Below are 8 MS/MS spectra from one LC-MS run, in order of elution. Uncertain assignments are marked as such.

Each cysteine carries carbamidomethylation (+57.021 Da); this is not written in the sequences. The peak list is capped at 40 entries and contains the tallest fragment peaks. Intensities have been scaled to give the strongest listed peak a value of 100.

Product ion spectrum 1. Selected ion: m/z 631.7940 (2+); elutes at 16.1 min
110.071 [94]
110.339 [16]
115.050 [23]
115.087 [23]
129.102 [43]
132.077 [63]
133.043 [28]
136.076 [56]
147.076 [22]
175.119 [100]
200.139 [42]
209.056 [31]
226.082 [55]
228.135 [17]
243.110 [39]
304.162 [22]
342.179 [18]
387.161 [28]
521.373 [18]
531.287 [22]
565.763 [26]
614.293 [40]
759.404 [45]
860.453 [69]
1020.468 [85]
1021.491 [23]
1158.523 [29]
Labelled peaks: y1 +R = 175.12, y2 +E = 304.16, y4 +VQ = 531.29, y6 +Q(+0.98)V = 759.40, y7 +T = 860.45, y8 +C = 1020.47, b2 +NQ = 243.11, y9-H2O^2 = 565.76, b2-NH3 = 226.08, VQ-CO internal = 200.14, VQ internal = 228.14, immonium C(cam) = 133.04
Rank 1: NQCTQ(+0.98)VVQER [95%]
PTMs: deamidation on Q5
Observed mass: 1261.573 Da

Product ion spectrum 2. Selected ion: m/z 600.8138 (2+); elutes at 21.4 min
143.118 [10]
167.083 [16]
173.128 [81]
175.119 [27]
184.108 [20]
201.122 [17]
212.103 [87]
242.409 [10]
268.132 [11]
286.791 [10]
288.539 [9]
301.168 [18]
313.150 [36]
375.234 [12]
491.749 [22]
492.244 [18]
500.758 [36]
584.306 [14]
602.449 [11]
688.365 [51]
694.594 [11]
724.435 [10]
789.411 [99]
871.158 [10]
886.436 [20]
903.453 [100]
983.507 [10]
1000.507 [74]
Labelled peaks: y1 +R = 175.12, y3 +IS = 375.23, y5^2 +PE = 301.17, y6 +S = 688.37, y7 +T = 789.41, y8 +N = 903.45, y9 +P = 1000.51, y9^2 = 500.76, b2 +SL = 201.12, y5-NH3 = 584.31, y8-NH3 = 886.44, y9-H2O^2 = 491.75, y9-NH3^2 = 492.24, a2 = 173.13, PN-CO internal = 184.11, PN internal = 212.10, PNT internal = 313.15
Rank 1: SLPNTSPEISR [99%]
PTMs: none
Observed mass: 1199.613 Da
Cleavage: one end was not made by the enzyme

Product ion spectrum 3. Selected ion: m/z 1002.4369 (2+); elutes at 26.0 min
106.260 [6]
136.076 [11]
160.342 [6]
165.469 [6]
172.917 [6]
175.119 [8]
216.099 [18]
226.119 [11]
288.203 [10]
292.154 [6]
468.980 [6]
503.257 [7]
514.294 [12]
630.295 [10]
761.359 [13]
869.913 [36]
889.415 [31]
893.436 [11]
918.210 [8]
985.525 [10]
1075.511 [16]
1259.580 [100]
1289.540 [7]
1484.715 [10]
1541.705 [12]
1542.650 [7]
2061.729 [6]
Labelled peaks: y1 +R = 175.12, y2 +L = 288.20, y4 +PE = 514.29, y6 +SC = 761.36, y8 +GA = 889.42, y9 +W = 1075.51, y11 +PS = 1259.58, y11^2 = 630.30, y13 +PQ = 1484.72, y14 +G = 1541.71, b2 +SQ = 216.10, PQ internal = 226.12
Rank 1: SQSCGPQPSWGASCPELR [99%]
PTMs: only the fixed ones
Observed mass: 2002.859 Da

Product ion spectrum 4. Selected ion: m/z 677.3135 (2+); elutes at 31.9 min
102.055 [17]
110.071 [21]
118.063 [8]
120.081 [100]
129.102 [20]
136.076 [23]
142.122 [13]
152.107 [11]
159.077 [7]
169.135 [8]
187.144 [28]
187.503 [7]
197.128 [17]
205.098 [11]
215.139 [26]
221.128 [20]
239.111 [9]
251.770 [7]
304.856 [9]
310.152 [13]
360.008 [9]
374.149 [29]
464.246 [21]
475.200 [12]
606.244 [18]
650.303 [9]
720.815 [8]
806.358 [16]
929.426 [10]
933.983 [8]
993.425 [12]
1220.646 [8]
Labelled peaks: y3 +HAM(+15.99) = 374.15, y4 +T = 475.20, y5 +M = 606.24, y7 +SL = 806.36, b2 +LT = 215.14, y3-CH4SO = 310.15, b2-H2O = 197.13, a2 = 187.14, FG internal = 205.10, immonium E = 102.06, immonium H = 110.07, immonium F = 120.08
Rank 1: LTFGESLMTHAM(+15.99) [85%]
PTMs: oxidation on M12
Observed mass: 1352.612 Da
Cleavage: one end was not made by the enzyme

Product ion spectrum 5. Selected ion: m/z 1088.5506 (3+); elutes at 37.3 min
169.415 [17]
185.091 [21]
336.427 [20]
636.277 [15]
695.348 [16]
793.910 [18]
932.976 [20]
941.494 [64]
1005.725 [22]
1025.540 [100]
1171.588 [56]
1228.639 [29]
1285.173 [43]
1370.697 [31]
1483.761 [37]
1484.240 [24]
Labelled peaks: y14^2 = 793.91, y17^2 +PPT = 941.49, y19^2 +PA = 1025.54, y21^2 +YE = 1171.59, y23^2 +NI = 1285.17, b2 +SP = 185.09, b7 = 695.35, y17-NH3^2 = 932.98
Rank 1: SPNPEGINIYEPAPPTGPTQ(+0.98)RPLETLGNFR [35%]; or SPNPEGINIYEPAPPTGPTQRPLETLGN(+0.98)FR [15%]
Observed mass: 3262.630 Da

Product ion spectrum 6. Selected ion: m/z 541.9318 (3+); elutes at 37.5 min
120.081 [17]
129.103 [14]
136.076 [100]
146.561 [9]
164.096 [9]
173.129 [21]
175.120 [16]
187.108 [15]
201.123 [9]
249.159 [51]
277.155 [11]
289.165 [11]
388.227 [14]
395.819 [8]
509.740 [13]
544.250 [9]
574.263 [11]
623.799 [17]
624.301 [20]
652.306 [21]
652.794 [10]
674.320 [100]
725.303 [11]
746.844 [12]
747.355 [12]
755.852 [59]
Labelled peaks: y1 +R = 175.12, y3 +GG = 289.17, y4 +V = 388.23, y10^2 = 574.26, y11^2 +V = 623.80, y12^2 +T = 674.32, y13^2 +Y = 755.85, b2 +LY = 277.16, y13-H2O^2 = 746.84, a2 = 249.16, TV-CO internal = 173.13, TV internal = 201.12, immonium Y = 136.08, y11^2 M+1 = 624.30
Rank 1: LYTVEYLSNMVGGR with a sodium ion in place of a proton (+21.982 Da); the site is not settled [90%]
Observed mass: 1622.774 Da

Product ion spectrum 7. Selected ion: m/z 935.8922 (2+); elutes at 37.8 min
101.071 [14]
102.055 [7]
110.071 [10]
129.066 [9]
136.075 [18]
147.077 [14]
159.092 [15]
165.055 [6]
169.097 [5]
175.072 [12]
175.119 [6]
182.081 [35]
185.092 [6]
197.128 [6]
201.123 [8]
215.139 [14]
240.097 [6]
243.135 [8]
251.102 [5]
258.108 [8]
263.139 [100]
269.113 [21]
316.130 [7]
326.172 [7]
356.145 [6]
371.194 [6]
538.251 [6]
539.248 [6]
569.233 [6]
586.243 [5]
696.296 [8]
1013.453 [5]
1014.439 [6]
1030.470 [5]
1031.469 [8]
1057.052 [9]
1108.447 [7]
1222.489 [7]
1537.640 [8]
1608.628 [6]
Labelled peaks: y2 +PF = 263.14, b2 +WE = 316.13, b8 = 1108.45, b9 +N = 1222.49, b12 +TVD = 1537.64, b13 +A = 1608.63, immonium E = 102.06, immonium H = 110.07, immonium Y = 136.08, immonium W = 159.09
Rank 1: WETYFDHENTVDAPF [45%]
Observed mass: 1869.770 Da

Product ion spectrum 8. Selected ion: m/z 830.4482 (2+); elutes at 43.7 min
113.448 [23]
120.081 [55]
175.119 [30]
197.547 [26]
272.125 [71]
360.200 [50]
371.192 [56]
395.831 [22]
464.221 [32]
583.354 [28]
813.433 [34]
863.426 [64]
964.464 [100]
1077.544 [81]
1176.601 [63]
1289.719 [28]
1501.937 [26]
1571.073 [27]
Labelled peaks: y5 = 464.22, y8 +GWR = 863.43, y9 +T = 964.46, y10 +L = 1077.54, y11 +V = 1176.60, y12 +I = 1289.72, b3 +GDV = 272.13, b4 +V = 371.19, b6 +IV = 583.35, immonium F = 120.08
Rank 1: GDVVIVLTGWRPGSGF [90%]
PTMs: none
Observed mass: 1658.882 Da
Cleavage: one end was not made by the enzyme

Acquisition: Proteins were subjected to digestion with trypsin. Measured on Orbitrap Exploris 240 (HCD).